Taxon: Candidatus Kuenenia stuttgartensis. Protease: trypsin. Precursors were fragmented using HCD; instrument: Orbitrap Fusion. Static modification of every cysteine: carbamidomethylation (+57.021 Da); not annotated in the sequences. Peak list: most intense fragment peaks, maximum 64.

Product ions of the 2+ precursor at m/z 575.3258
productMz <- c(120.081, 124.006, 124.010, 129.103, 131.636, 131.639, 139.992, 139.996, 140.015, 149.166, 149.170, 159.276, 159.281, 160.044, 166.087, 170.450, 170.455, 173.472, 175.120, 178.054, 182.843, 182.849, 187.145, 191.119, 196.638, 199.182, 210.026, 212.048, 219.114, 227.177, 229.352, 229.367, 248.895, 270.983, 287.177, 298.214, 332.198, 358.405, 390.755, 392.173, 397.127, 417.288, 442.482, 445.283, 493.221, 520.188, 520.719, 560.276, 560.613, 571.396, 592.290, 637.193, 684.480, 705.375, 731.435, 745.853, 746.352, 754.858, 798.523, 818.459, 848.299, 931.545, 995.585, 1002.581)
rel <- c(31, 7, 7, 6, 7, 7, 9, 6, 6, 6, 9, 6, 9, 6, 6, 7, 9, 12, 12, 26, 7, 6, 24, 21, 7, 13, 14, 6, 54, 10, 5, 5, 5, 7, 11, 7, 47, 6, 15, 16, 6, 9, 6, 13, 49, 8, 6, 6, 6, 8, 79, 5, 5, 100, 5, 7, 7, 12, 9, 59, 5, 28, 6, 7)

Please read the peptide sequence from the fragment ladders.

The 2+ precursor ion, m/z 575.3258, has neutral mass 1148.637 Da.

y ladder, read from the C-terminal end, beginning with water plus a proton (19.018):
y1 175.120: +156.102 = R
y3 392.173: +217.053 = a gap consistent with C(+57.02) + G
y4 493.221: +101.048 = T
y5 592.290: +99.069 = V
y6 705.375: +113.085 = L/I
y7 818.459: +113.084 = L/I
y8 931.545: +113.086 = L/I
y9 1002.581: +71.036 = A
Gap between the last y ion and the whole peptide (MH+): 147.06 = F

Series: b; read from: N-terminus; start: a proton (1.007):
b2 219.114: +218.107 = a gap consistent with A + F
b3 332.198: +113.084 = L/I
b4 445.283: +113.085 = L/I

These steps get as far as FALLLVT(217.053 Da)R, leaving the gaps open. Leu and Ile weigh the same, so both are written L.

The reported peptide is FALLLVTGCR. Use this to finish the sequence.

The gap of 217.053 is GC(cam), calculated 217.052.
Total: 1148.638 Da calculated, 1148.637 Da from the precursor.

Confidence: 0.99
Peak annotations: {"120.08": "immonium F", "175.12": "y1", "191.12": "a2", "199.18": "internal LL-28", "219.11": "b2", "227.18": "internal LL", "298.21": "internal ALL", "332.20": "b3", "392.17": "y3", "417.29": "a4", "445.28": "b4", "493.22": "y4", "592.29": "y5", "705.38": "y6", "818.46": "y7", "931.55": "y8", "1002.58": "y9"}